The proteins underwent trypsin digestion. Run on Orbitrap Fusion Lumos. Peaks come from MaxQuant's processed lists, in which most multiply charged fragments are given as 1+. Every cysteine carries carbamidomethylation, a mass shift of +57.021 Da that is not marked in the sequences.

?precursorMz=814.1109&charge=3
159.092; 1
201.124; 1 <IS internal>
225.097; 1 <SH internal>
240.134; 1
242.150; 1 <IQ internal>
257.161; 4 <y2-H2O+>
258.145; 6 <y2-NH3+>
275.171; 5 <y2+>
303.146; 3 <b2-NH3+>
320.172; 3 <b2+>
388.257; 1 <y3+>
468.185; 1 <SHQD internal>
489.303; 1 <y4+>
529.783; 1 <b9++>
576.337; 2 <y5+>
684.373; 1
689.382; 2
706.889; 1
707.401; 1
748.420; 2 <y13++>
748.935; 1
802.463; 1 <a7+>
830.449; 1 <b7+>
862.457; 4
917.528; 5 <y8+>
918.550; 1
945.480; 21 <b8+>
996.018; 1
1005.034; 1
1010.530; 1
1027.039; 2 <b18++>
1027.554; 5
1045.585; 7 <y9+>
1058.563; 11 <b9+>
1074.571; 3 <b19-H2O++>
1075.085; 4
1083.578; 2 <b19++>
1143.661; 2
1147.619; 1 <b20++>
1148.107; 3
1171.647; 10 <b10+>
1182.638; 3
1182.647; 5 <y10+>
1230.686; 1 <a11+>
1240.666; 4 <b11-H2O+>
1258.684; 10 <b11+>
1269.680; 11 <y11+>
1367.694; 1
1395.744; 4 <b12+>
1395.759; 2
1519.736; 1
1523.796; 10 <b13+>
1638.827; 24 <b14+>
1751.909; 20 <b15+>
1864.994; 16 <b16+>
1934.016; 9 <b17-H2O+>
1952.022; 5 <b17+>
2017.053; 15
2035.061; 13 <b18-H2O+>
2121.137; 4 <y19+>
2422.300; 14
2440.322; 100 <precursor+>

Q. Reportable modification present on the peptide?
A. No, none to report.

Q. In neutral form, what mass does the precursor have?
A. 2439.311 Da, the result of (m/z minus 1.00728) times 3.

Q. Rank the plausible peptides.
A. YRPQTLADLISHQDILSTIQK [99%]

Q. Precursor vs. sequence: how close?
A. The error is -0.5 ppm relative to the theoretical m/z of 814.1113.

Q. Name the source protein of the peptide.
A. Replication factor C subunit 5 (Rfc5, Q9D0F6), residues 25 to 45.